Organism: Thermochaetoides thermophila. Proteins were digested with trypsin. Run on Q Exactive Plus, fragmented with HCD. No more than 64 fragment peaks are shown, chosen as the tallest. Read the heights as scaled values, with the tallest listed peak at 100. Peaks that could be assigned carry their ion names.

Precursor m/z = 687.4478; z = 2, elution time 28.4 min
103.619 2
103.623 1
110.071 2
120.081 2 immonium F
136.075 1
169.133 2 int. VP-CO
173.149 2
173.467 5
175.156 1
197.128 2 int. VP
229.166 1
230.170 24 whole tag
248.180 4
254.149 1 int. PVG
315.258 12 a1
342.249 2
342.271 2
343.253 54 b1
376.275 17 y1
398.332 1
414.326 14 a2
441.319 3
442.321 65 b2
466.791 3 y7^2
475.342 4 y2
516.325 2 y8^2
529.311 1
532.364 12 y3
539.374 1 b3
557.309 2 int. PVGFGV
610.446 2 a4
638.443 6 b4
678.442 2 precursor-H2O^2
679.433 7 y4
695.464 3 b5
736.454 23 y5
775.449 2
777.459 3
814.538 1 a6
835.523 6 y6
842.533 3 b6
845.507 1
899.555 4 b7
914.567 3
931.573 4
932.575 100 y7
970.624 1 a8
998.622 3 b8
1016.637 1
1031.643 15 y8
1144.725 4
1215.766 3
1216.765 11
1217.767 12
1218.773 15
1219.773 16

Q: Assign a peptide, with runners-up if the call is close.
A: [+229.1629]-LVPVGFGVK[+229.1629] [0.99]

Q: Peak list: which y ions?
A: y1, y2, y3, y4, y5, y6, y7 and y8.

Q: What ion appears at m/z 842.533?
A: The peak at m/z 842.533 comes from b6, that is, the first 6 residues (LVPVGF), charge 1+.

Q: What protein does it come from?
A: Elongation factor 1-beta (CTHT_0047780, G0SAU1, Chaetomium thermophilum), residues 178 to 186.

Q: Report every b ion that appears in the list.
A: b1, b2, b3, b4, b5, b6, b7 and b8.